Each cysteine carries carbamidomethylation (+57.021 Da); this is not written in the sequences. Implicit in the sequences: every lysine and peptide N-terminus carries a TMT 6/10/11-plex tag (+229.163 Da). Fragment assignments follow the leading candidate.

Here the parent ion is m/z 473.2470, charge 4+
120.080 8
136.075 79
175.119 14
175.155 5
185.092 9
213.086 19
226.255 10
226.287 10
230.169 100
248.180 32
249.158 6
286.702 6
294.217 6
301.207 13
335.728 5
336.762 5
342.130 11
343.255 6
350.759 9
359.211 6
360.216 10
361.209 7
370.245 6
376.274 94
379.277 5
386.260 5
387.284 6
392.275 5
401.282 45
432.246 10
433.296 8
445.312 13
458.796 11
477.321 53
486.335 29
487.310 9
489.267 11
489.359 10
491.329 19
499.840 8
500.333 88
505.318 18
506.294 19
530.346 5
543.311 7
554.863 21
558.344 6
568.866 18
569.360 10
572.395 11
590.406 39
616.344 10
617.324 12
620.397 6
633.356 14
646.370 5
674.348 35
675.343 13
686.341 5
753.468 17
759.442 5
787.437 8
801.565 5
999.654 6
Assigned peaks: 376.27 [y1], 505.32 [y2], 301.21 [b1], 432.25 [b2], 489.27 [b3], 617.32 [b4], 674.35 [b5], 787.44 [b6], 487.31 [y2-H2O], 616.34 [y3-NH3], 759.44 [a6], 230.17 [whole tag]
Best hit: AMGQGLPDEEQEK (99%)
Formula: C74[13C]8H134N18[15N]2O28S
Cleavages seen: 8 of 12
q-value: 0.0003
Source protein: Ribosomal biogenesis protein LAS1L (LAS1L, Q9Y4W2)
Position in protein: 487-499

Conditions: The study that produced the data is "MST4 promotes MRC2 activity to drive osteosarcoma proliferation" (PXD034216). Species of origin: Homo sapiens. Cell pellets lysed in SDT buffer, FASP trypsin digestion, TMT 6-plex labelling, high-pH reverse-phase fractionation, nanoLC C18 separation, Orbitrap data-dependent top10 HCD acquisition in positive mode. Sample conditions: strain: SaOS-2; material: osteosarcoma cells; tmt mix: MST4 overexpression and empty vector control, three replicates each. Protein digestion was performed with trypsin. The mass spectrometer used was Orbitrap Fusion, with HCD as the fragmentation method.